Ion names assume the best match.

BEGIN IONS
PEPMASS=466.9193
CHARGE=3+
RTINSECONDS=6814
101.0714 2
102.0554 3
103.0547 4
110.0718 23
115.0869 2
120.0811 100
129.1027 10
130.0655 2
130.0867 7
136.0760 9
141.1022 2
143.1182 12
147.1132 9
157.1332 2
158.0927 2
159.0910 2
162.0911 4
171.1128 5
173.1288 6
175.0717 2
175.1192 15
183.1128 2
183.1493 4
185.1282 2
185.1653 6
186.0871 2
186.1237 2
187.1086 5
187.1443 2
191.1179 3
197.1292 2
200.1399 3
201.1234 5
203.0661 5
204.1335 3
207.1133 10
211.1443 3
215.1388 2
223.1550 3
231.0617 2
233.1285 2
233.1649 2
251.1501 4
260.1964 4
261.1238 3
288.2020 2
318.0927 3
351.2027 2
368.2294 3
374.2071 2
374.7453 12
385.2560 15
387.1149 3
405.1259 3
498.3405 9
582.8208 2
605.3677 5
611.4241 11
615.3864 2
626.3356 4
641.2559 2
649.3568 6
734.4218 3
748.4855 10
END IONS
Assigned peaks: {"imm. H": 110.0718, "imm. F": 120.0811, "y1-17": 158.0927, "internal SD-28": 175.0717, "y1": 175.1192, "internal IP-28": 183.1493, "internal SV": 187.1086, "internal SD": 203.0661, "a2": 207.1133, "internal IP": 211.1443, "internal HL-28": 223.1550, "internal DD": 231.0617, "internal HL": 251.1501, "y2": 288.2020, "internal SDD": 318.0927, "y3-17": 368.2294, "y6^2": 374.7453, "y3": 385.2560, "internal SDDS": 405.1259, "y4": 498.3405, "y10^2": 582.8208, "y5": 611.4241, "y11^2": 626.3356, "y6": 748.4855}
Proposed peptide: FSDDSVHLIPLR
Reliability: secure, 99%
Molecular formula: C63H99N17O19
Precursor mass error: +4.1 ppm
Cleavages seen: 8 of 11
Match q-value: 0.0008
Organism: Caenorhabditis elegans
Precursor neutral mass: 1397.736 Da
Stretches of unproven order: D3-V6

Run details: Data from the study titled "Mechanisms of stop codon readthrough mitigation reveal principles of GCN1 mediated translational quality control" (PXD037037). Organisms in this study: Caenorhabditis elegans and Homo sapiens. The protein sample was treated with trypsin for digestion. The fragmentation method was HCD, and the measurements were made on Q Exactive HF.